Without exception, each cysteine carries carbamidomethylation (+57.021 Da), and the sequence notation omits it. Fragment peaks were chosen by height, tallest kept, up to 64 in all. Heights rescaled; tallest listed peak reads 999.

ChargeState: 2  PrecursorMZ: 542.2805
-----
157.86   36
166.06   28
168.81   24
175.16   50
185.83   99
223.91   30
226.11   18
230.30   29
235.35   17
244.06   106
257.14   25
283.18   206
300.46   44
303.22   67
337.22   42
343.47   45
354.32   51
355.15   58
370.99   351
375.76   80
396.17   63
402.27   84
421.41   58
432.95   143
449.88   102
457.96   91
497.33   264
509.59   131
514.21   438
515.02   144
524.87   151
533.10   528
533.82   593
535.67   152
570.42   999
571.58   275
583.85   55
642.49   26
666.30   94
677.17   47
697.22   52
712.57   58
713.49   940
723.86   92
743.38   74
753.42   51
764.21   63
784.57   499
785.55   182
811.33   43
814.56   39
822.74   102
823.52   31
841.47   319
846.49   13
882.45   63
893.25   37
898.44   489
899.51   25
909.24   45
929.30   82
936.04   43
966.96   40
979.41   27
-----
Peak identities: 175.16 [y1+] | 303.22 [y2+] | 402.27 [y3+] | 570.42 [y5+] | 713.49 [y6+] | 784.57 [y7+] | 898.44 [y8+] | 449.88 [y8++] | 185.83 [b2+] | 370.99 [b4+] | 514.21 [b5+] | 909.24 [b9+] | 283.18 [b3-NH3+] | 354.32 [b4-NH3+] | 497.33 [b5-NH3+] | 764.21 [b8-NH3+] | 753.42 [a8+] | 533.10 [precursor-H2O++] | 515.02 [b5+ M+1] | 571.58 [y5+ M+1] | 785.55 [y7+ M+1] | 899.51 [y8+ M+1]
Assignment: NANAE(me)PAVQR
Certainty: good
Modifications: methylation on E5
Calculated mass: 1082.5469 Da
Precursor mass error: -0.4 ppm
Backbone bonds with an ion: 7 of 9
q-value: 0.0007
Source protein: CD99 antigen (CD99, P14209)
Residues: 171-180
Measured neutral mass: 1082.546 Da
Residues whose order the peaks leave open: N1-A2, P6-A7

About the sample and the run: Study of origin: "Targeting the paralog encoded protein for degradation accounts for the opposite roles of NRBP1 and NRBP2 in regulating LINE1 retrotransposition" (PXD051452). The sample was prepared from Homo sapiens. The sample: strain: MCF-7; material: cells; extract: immunoprecipitate, in-gel trypsin digest. The proteins had been digested by trypsin. Low-resolution MS/MS; allow 0.5 m/z on fragment masses.